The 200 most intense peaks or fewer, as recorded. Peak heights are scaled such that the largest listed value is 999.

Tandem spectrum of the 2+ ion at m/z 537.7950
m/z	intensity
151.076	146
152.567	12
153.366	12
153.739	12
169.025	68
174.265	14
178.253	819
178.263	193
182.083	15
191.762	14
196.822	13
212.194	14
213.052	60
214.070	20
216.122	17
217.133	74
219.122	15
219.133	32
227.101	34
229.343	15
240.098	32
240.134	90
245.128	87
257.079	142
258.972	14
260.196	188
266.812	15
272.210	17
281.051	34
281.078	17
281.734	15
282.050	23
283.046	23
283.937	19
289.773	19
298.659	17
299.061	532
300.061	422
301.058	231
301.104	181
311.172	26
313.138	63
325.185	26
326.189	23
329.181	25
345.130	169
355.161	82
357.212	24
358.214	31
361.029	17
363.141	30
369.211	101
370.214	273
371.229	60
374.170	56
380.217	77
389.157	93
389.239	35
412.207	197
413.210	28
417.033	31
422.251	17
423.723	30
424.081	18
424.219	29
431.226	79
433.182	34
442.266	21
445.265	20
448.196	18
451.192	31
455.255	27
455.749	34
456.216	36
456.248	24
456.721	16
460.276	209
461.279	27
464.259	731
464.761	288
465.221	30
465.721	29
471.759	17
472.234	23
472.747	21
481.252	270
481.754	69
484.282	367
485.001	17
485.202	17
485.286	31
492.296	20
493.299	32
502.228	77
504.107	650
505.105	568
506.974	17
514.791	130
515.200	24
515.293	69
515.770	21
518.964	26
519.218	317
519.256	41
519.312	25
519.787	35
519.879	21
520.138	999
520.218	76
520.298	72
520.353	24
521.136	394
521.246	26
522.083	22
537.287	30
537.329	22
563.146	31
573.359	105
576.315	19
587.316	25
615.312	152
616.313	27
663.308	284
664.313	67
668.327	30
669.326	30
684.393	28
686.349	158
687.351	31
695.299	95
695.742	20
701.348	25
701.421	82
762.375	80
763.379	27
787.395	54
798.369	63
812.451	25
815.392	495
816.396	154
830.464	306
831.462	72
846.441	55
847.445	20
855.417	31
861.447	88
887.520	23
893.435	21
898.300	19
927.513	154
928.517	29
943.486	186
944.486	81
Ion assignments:
  260.196 y2+
  389.239 y3+
  460.276 y4+
  573.359 y5+
  701.421 y6+
  830.464 y7+
  927.513 y8+
  464.259 y8++
  245.128 b2+
  374.170 b3+
  502.228 b4+
  615.312 b5+
  686.349 b6+
  815.392 b7+
  943.486 b8+
  371.229 y3-H2O+
  442.266 y4-H2O+
  684.393 y6-NH3+
  812.451 y7-H2O+
  455.255 y8-H2O++
  455.749 y8-NH3++
  485.202 b4-NH3+
  798.369 b7-NH3+
  217.133 a2+
  587.316 a5+
  787.395 a7+
  311.172 internal AEK-H2O
  329.181 internal AEK
  355.161 internal PEQ
  668.327 internal PEQIAE
  456.248 y8-NH3++ M+1
  461.279 y4+ M+1
  464.761 y8++ M+1
  616.313 b5+ M+1
  687.351 b6+ M+1
  816.396 b7+ M+1
  831.462 y7+ M+1
  928.517 y8+ M+1
  944.486 b8+ M+1
Peptide: FPEQIAEKL (99%)
Modified residues: none
Chemical formula: C50H79N11O15
Monoisotopic mass: 1073.5757 Da
Precursor error: -0.2 ppm
Share of listed intensity explained: 30%
Bond coverage: 8 of 8
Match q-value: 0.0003
Protein match: Leucine-rich repeat-containing protein 42 (LRRC42, Q9Y546)
Position in protein: 110-118
Organism: Homo sapiens
Measured neutral mass: 1073.575 Da
Order taken from the database: none

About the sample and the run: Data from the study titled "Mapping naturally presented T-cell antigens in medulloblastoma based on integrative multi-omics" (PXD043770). The sample derives from Homo sapiens. Conditions of this sample: material: brain tumor tissue; clinical group: medulloblastoma; extract: HLA class I immunoprecipitation (W6/32). The peptides went into the measurement without being digested by a protease. The instrument in this experiment was Orbitrap Fusion Lumos; ions were fragmented by CID.